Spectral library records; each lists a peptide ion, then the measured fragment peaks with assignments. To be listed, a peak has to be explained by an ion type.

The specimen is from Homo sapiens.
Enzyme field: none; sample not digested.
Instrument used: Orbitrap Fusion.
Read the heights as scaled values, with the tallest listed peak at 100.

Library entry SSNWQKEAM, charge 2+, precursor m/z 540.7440
	102.055:23.0% Imm-E
	104.053:27.0% Imm-M
	147.077:38.0% a2
	150.059:100.0% y1
	159.092:37.1% Imm-W
	175.072:29.0% b2
	221.096:23.7% y2
	273.135:23.3% int NW-CO
	289.115:18.3% b3
	301.130:15.5% int NW
	315.146:17.3% int WQ
	386.205:16.6% int QKE
	447.199:13.8% a4
	475.193:25.6% b4
	478.234:67.3% y4
	572.284:19.3% int WQKE
	586.226:20.5% b5-NH3
	588.283:25.4% y5-H2O
	589.264:28.4% y5-NH3
	606.294:27.9% y5
	792.376:21.9% y6
	842.379:19.7% b7-H2O
	860.391:35.7% b7
	931.427:16.8% b8
ID confidence: 0.99

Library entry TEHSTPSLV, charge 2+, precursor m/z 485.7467
	110.071:38.9% Imm-H
	118.086:55.4% y1
	167.082:8.6% int PS-H2O
	185.092:7.0% int PS
	207.088:11.9% int HS-H2O
	225.098:15.5% int HS
	231.171:16.7% y2
	308.136:15.5% int HST-H2O
	326.146:8.3% int HST
	350.146:11.3% b3-H2O
	368.157:70.3% b3
	437.178:21.8% b4-H2O
	455.189:49.2% b4
	528.238:8.2% a5
	538.226:100.0% b5-H2O
	556.237:73.4% b5
	722.311:99.5% b7-H2O
	740.322:47.4% b7
	825.411:6.5% a8
	835.396:14.2% b8-H2O
	853.403:6.0% b8
ID confidence: 0.99

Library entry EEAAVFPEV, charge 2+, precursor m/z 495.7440
	102.055:19.3% a1
	118.086:30.5% y1
	120.081:64.8% Imm-F
	199.108:43.0% int PE-CO
	201.087:9.8% int EA
	227.103:100.0% int PE
	231.098:9.8% a2
	241.083:15.9% b2-H2O
	242.151:13.6% int AAV
	245.130:12.6% int FP
	247.130:13.6% y2
	259.093:15.1% b2
	312.120:89.4% b3-H2O
	326.172:23.2% y3-H2O
	330.130:35.0% b3
	344.182:77.5% y3
	374.171:9.8% int FPE
	383.156:71.9% b4-H2O
	401.166:42.1% b4
	472.240:7.6% a5
	482.225:30.2% b5-H2O
	500.237:27.0% b5
	647.305:9.4% b6
ID confidence: 0.99

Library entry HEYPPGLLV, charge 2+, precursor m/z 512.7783
	110.071:14.8% Imm-H
	118.086:9.0% y1
	231.170:26.5% y2
	252.135:9.6% int PPG
	267.109:17.8% b2
	365.218:25.4% int PPGL
	412.162:41.3% b3-H2O
	430.173:44.3% b3
	527.225:9.2% b4
	653.306:13.0% a6
	681.301:92.2% b6
	766.389:64.3% a7
	776.373:13.1% b7-H2O
	794.383:100.0% b7
ID confidence: 0.99

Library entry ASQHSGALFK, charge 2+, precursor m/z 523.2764
	110.071:31.1% Imm-H
	120.081:50.4% Imm-F
	129.102:40.0% y1-H2O
	130.087:36.5% y1-NH3
	147.113:49.8% y1
	216.098:12.5% int SQ
	276.171:9.2% y2-H2O
	294.182:50.5% y2
	329.183:8.4% int SGAL
	353.157:21.1% int SQH
	396.200:13.6% a4
	407.266:9.5% y3
	424.195:13.4% b4
	435.236:11.8% y8-H2O^2
	511.227:13.4% b5
	535.325:24.7% y5
	550.239:9.3% b6-H2O
	568.249:17.6% b6
	611.291:16.5% a7
	621.275:22.5% b7-H2O
	622.357:75.7% y6
	639.286:76.5% b7
	724.376:27.5% a8
	734.359:15.0% b8-H2O
	741.409:21.0% y7-H2O
	752.370:49.0% b8
	759.415:100.0% y7
	870.449:39.2% y8-NH3
	974.505:23.5% y9
ID confidence: 0.99